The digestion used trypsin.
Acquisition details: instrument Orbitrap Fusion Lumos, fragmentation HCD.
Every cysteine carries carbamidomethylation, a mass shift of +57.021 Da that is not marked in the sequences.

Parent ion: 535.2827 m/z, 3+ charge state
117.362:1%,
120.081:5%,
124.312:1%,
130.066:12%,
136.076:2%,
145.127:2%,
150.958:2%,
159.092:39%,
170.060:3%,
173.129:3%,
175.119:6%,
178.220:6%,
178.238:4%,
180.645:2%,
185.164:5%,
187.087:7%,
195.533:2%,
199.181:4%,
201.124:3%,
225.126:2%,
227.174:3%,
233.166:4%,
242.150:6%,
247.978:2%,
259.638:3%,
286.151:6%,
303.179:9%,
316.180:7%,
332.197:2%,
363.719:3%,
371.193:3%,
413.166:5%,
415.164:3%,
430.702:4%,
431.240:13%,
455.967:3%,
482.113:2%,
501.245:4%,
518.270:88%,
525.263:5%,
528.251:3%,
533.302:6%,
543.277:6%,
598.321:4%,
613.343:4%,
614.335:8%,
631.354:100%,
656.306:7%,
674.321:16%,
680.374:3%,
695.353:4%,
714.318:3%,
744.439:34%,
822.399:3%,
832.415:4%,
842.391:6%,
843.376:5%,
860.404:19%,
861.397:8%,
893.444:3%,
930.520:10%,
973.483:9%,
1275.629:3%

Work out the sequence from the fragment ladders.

The precursor's neutral mass is 1602.826 Da, given m/z 535.2827 and charge 3+.

Start at 19.018 (water plus a proton) and follow the y series from the C-terminus:
y1 175.119: +156.101 = R
y2 303.179: +128.060 = Q
y3 431.240: +128.061 = Q
y4 518.270: +87.030 = S
y5 631.354: +113.084 = L/I
y6 744.439: +113.085 = L/I
y7 930.520: +186.081 = W
Last y ion to whole peptide (MH+): 673.31 = a gap of unknown composition

b ladder (N-terminus first), start = proton (1.007):
b2 242.150: +241.143 = a gap that could be L/I + Q
b3 371.193: +129.043 = E
b5 543.277: +172.084 = a gap that could be A + T
b6 674.321: +131.044 = M
b7 860.404: +186.083 = W
b8 973.483: +113.079 = L/I

These steps get as far as [gap 241.143]E[gap 172.084]MWLLSQQR, leaving the gaps open. L is written for L/I.

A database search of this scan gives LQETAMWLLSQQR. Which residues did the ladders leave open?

LQ accounts for the 241.143 gap (calc. 241.143).
TA accounts for the 172.084 gap (calc. 172.085).
Total: 1602.819 Da calculated, 1602.826 Da from the precursor.

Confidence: 99%
Matched peaks: 631.35 -> y5 | 518.27 -> y4 | 159.09 -> imm(W) | 744.44 -> y6 | 860.40 -> b7 | 674.32 -> b6 | 431.24 -> y3 | 930.52 -> y7 | 973.48 -> b8 | 303.18 -> y2 | 316.18 -> y5++ | 656.31 -> b6-H2O | 175.12 -> y1 | 842.39 -> b7-H2O | 242.15 -> b2 | 543.28 -> b5 | 286.15 -> y2-NH3 | 525.26 -> b5-H2O | 843.38 -> b7-NH3 | 501.25 -> y4-NH3 | 613.34 -> y5-H2O | 199.18 -> LL-CO internal | 227.17 -> LL internal | 259.64 -> y4++ | 363.72 -> y6-H2O++ | 201.12 -> LS internal | 173.13 -> LS-CO internal | 371.19 -> b3 | 225.13 -> b2-NH3